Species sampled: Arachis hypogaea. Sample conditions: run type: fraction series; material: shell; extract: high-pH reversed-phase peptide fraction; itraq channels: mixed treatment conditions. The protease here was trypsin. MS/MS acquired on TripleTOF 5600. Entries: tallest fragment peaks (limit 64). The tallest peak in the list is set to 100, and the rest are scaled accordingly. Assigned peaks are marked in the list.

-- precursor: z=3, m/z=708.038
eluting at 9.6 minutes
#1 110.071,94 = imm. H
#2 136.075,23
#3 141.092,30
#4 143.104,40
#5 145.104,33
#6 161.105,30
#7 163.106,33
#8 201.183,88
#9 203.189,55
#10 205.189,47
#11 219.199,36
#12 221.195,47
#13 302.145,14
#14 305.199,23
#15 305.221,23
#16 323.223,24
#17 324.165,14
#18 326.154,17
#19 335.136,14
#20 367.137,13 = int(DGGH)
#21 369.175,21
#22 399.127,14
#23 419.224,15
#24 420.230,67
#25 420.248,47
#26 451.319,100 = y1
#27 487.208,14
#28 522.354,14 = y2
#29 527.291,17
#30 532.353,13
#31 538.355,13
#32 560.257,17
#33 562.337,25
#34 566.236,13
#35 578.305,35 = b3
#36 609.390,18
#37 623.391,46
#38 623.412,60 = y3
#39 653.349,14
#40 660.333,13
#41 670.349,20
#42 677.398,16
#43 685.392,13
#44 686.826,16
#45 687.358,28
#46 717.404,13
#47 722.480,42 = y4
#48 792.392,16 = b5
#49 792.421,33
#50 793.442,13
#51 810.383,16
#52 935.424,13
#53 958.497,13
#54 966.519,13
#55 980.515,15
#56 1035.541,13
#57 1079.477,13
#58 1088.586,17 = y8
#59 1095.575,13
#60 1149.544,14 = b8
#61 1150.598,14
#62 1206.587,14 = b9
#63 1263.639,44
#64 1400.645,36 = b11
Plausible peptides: {"(+304.21)-N(+0.98)GTVDLEDGGHVTAK(+304.21)": 0.99}
Mods: an iTRAQ 8-plex tag on the N-terminus, deamidation on N1 and an iTRAQ 8-plex tag on K15 | Molecular formula: C76[13C]14H148N24[15N]2O32 | Calculated monoisotopic mass: 2121.1163 Da | Share of listed intensity explained: 26% | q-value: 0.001 | Measured neutral mass: 2121.092 Da | Residues whose order the peaks leave open: N1-T3, V4-D5, L6-E7, G10-H11